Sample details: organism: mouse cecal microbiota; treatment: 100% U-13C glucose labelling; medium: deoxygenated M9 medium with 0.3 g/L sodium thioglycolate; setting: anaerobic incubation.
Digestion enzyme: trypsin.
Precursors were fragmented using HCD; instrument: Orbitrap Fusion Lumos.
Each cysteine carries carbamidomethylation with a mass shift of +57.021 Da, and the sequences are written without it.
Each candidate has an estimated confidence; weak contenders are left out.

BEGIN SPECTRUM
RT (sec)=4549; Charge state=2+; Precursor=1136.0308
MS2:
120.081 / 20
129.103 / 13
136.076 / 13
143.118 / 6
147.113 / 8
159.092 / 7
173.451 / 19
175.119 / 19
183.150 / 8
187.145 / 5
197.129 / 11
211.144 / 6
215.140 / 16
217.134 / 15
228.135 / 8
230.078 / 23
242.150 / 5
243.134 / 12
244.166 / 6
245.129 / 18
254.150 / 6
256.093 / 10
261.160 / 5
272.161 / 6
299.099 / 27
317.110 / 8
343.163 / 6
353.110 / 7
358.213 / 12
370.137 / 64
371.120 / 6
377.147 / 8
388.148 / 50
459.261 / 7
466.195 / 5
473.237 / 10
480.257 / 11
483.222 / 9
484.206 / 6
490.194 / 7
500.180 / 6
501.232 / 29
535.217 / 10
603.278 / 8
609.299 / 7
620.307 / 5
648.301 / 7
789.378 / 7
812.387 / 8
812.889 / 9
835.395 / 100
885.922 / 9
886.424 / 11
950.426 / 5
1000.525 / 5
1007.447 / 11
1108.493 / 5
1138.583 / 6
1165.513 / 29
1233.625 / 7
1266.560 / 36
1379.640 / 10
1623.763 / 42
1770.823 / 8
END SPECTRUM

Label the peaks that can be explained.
{"175.119": "y1 +R", "480.257": "y4 +SAF", "609.299": "y5 +E", "835.395": "y7 +PE", "950.426": "y8 +D", "1007.447": "y9 +G", "1108.493": "y10 +T", "1165.513": "y11 +G", "1266.560": "y12 +T", "1379.640": "y13 +I", "1623.763": "y15 +PF", "812.387": "y15(2+)", "1770.823": "y16 +F", "885.922": "y16(2+)", "230.078": "b2 +ND", "317.110": "b3 +S", "388.148": "b4 +A", "501.232": "b5 +I", "648.301": "b6 +F", "299.099": "b3-H2O", "370.137": "b4-H2O", "371.120": "b4-NH3", "483.222": "b5-H2O", "484.206": "b5-NH3", "473.237": "a5", "620.307": "a6", "187.145": "internal IT-CO", "197.129": "internal IT-H2O", "215.140": "internal IT", "217.134": "internal FP-CO", "245.129": "internal FP", "254.150": "internal SAI-H2O", "261.160": "internal IF", "272.161": "internal SAI", "358.213": "internal IFP", "459.261": "internal PFIT", "120.081": "Imm-F", "812.889": "y15(2+) isotope", "886.424": "y16(2+) isotope"}

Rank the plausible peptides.
NDSAIFPFITGTGDPEESAFR (prob. 99%)

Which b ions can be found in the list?
b2, b3, b4, b5 and b6.